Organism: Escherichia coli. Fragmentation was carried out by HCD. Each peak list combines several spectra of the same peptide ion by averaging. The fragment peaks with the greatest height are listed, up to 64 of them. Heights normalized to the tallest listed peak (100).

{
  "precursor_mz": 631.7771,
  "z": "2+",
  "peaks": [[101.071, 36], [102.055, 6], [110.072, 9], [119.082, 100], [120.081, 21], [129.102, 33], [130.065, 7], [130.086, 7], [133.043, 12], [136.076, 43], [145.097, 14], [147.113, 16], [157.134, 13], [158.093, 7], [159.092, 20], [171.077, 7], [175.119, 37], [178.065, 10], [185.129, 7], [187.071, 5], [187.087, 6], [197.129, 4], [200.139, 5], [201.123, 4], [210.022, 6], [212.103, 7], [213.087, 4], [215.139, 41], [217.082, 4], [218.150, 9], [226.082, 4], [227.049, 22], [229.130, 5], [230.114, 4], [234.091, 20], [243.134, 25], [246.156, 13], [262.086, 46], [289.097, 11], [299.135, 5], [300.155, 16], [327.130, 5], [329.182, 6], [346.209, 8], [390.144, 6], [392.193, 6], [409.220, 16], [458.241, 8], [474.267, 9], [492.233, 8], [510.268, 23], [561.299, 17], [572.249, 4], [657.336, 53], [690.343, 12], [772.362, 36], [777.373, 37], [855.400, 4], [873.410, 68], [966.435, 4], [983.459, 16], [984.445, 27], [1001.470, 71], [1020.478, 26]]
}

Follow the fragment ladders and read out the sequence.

Precursor record: m/z 631.7771 | charge 2+ | neutral mass 1261.540 Da.

y ions in order from the C-terminus, measured from water plus a proton (19.018):
y1 175.119: +156.101 = R
y2 246.156: +71.037 = A
y3 409.220: +163.064 = Y
y4 510.268: +101.048 = T
y5 657.336: +147.068 = F
y6 772.362: +115.026 = D
y7 873.410: +101.048 = T
y8 1001.470: +128.060 = Q
From the final y ion to the whole peptide (MH+): 261.08 = a gap that may be M(+15.99) + N (this step gives no order)

b ions: N-terminus first, starting mass one proton (1.007):
b2 262.086: +261.079 = a gap that may be M(+15.99) + N (this step gives no order)
b3 390.144: +128.058 = Q

What the steps support is (261.079 Da)QTDFTYAR; they leave the rest open.

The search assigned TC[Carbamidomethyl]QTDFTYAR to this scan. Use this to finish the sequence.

The gap of 261.079 is TC[Carbamidomethyl], calculated 261.078.
Peptide mass: 1261.540 Da (calculated).

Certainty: very strong
Peak labels: 175.119 (y1+); 246.156 (y2+); 409.220 (y3+); 510.268 (y4+); 657.336 (y5+); 772.362 (y6+); 873.410 (y7+); 1001.470 (y8+); 262.086 (b2+); 390.144 (b3+); 158.093 (y1-NH3+); 229.130 (y2-NH3+); 392.193 (y3-NH3+); 855.400 (y7-H2O+); 983.459 (y8-H2O+); 984.445 (y8-NH3+); 492.233 (y8-H2O++); 572.249 (y9-H2O++); 234.091 (a2+); 212.103 (internal-QT-H2O); 217.082 (internal-TD); 230.114 (internal-QT); 289.097 (internal-C[Carbamidomethyl]Q); 101.071 (Q immonium); 120.081 (F immonium); 133.043 (C(cam) immonium); 136.076 (Y immonium)